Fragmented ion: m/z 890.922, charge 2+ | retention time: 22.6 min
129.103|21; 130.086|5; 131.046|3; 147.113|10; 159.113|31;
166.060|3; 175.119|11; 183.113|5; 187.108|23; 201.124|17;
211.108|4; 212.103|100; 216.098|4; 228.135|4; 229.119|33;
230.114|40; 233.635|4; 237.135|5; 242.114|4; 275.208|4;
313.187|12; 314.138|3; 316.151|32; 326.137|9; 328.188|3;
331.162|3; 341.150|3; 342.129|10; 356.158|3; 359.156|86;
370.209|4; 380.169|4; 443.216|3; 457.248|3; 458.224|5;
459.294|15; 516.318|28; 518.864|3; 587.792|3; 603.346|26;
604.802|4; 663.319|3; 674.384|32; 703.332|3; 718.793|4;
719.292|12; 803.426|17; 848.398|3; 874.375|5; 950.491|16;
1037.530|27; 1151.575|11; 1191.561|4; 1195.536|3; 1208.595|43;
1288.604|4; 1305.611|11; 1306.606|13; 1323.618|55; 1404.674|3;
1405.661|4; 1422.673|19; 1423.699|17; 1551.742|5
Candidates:
1) [+43.0058]-SVEVDGNSFEASGPSKK: firm
Formula: C74H117N21O30
Matched intensity: 77%
Bonds covered: 15 of 16
Source protein: Interleukin enhancer-binding factor 3 (ILF3, Q12906)
Taxon: Homo sapiens
Observed mass: 1779.829 Da
Stretches of unproven order: P14-S15
Peak identities:
- y1-H2O, 129.103
- y1-NH3, 130.086
- b1, 131.046
- y1, 147.113
- internal VE-CO, 201.124
- internal VE-H2O, 211.108
- b2-H2O, 212.103
- internal ASG, 216.098
- internal VE, 229.119
- b2, 230.114
- internal SGP, 242.114
- y2, 275.208
- internal PSK, 313.187
- internal VEV, 328.188
- a3, 331.162
- b3-H2O, 341.150
- b3, 359.156
- internal GPSK, 370.209
- internal VEVD, 443.216
- b4, 458.224
- y4, 459.294
- y5, 516.318
- y6, 603.346
- y12^2, 604.802
- y7, 674.384
- y14-NH3^2, 703.332
- y8, 803.426
- y9, 950.491
- y10, 1037.530
- y11, 1151.575
- y12-NH3, 1191.561
- y12, 1208.595
- y13-H2O, 1305.611
- y13-NH3, 1306.606
- y13, 1323.618
- y14-H2O, 1404.674
- y14-NH3, 1405.661
- y14, 1422.673
- y15, 1551.742

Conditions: Sample organism: Homo sapiens. Conditions of this sample: material: lung tissue; clinical group: lung squamous cell carcinoma tumor; method: label-free LC-MS/MS, Q Exactive, basic reversed-phase fractionation; fraction: bRPLC fraction 02. Which fragmentation method? HCD.